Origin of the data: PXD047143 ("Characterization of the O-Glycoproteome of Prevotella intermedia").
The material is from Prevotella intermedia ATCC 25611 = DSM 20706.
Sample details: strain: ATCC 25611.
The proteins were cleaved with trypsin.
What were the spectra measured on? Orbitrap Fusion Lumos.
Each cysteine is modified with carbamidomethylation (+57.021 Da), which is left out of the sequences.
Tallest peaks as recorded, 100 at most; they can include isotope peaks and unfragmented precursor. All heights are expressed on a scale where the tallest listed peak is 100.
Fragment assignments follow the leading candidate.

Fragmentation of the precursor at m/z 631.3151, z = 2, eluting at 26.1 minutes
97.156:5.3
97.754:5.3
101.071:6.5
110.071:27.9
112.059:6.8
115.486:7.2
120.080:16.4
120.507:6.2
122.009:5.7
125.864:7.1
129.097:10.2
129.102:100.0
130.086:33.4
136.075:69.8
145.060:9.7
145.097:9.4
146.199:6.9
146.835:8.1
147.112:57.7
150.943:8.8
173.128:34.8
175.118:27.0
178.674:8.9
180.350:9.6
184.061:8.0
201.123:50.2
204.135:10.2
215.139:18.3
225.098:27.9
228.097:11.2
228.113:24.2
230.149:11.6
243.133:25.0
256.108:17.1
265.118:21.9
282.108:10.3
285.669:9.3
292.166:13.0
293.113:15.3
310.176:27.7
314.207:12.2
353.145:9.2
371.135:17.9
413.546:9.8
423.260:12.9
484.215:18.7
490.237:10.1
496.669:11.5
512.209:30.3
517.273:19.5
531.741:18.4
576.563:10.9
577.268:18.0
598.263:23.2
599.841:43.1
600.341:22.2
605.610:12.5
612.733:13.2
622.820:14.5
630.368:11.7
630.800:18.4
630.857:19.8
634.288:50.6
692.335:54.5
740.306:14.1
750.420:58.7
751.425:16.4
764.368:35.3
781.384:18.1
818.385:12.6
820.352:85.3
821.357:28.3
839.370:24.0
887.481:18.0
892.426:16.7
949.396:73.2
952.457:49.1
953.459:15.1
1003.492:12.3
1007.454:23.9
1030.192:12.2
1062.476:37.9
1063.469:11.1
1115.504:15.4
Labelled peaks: y1-H2O (129.102), immonium Y (136.075), y6 (750.420), y1 (147.112), b9 (952.457), y1-NH3 (130.086), b5 (512.209), immonium H (110.071), y2 (310.176), b8 (839.370), a5 (484.215), y7 (887.481), y6 iso1 (751.425), b9 iso1 (953.459), b7 (740.306), y2-H2O (292.166), y3 (423.260), b3-H2O (228.097), b2 (145.060)
Hits:
1. GSTEHPMVLYK (confident, 99%)
PTMs: none
Elemental formula: C56H88N14O17S
Precursor mass error: -1.3 ppm
Share of listed intensity explained: 33%
Bond coverage: 7 of 10
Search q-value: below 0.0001
Another precursor seems to contribute: SLLEGEGSSGGGGR (2+), giving y1 (175.118), b2 (201.123), b3 (314.207), y6 (490.237), y7 (577.268), y8 (634.288), y10 (820.352), y11 (949.396), y12 (1062.476)